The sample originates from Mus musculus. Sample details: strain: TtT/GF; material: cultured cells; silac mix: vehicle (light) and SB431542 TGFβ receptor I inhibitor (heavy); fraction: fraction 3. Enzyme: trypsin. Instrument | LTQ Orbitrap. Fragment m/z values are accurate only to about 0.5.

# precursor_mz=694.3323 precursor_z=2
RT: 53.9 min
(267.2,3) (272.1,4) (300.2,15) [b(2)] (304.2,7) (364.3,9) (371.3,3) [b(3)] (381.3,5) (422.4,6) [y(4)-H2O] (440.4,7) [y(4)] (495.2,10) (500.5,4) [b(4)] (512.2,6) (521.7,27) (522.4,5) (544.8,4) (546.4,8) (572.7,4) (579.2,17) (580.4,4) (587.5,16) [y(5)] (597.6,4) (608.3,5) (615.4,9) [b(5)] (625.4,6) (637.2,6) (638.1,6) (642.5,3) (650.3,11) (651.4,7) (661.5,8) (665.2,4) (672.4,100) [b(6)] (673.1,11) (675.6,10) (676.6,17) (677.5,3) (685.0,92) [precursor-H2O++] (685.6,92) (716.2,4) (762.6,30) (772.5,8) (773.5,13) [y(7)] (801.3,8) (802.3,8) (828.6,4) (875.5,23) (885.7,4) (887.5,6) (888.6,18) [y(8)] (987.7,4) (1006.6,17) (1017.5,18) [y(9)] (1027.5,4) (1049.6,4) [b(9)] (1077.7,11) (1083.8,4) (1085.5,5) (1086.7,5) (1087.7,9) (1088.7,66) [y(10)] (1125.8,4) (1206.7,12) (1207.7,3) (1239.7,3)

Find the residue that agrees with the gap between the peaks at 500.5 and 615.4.
The interval measures 114.9 and matches aspartate (D), residue mass 115.0.

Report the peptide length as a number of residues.
It contains 12 residues.

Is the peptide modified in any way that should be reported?
Yes (a heavy SILAC label on R12).

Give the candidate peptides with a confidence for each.
#1 LWAEDGEFTSAR(+6) (confidence 99%)

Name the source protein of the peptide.
PALM2-AKAP2 fusion protein (Pakap, O54931), residues 647 to 658.